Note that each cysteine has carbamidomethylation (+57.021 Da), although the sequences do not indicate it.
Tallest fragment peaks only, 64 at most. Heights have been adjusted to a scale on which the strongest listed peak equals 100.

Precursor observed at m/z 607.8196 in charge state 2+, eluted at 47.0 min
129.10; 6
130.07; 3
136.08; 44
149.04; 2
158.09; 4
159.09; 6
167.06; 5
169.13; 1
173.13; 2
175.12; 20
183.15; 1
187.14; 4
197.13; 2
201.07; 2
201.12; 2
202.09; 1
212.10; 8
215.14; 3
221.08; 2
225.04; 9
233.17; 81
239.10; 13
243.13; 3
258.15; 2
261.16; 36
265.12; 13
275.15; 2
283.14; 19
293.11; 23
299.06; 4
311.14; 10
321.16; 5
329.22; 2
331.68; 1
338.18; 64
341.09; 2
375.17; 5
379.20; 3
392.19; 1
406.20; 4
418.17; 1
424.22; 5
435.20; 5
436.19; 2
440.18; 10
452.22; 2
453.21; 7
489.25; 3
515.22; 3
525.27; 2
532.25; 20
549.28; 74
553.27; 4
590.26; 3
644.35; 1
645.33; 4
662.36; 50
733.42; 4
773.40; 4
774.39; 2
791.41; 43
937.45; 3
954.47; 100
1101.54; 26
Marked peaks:
* 175.12 = y1
* 338.18 = y2
* 452.22 = y3
* 549.28 = y4
* 275.15 = y4++
* 662.36 = y5
* 331.68 = y5++
* 791.41 = y6
* 954.47 = y7
* 1101.54 = y8
* 261.16 = b2
* 424.22 = b3
* 553.27 = b4
* 158.09 = y1-NH3
* 321.16 = y2-NH3
* 435.20 = y3-NH3
* 532.25 = y4-NH3
* 645.33 = y5-NH3
* 773.40 = y6-H2O
* 233.17 = a2
* 525.27 = a4
* 212.10 = int PN
* 215.14 = int EL-CO
* 243.13 = int EL
* 265.12 = int YE-CO
* 283.14 = int FY-CO
* 293.11 = int YE
* 311.14 = int FY
* 375.17 = int PNY
* 406.20 = int YEL
* 440.18 = int FYE
* 136.08 = Imm-Y
Assignment: IFYELPNYR (very strong)
Mods: none | Formula: C59H83N13O15 | Precursor error: +9.5 ppm | Protein's organism: Homo sapiens | Observed mass: 1213.625 Da

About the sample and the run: Biological source: Homo sapiens. Conditions of this sample: material: lens fiber cells; extract: urea-insoluble fraction; lens region: inner nucleus. Proteins were digested with trypsin. The measurements used Q Exactive as the mass spectrometer and HCD for fragmentation.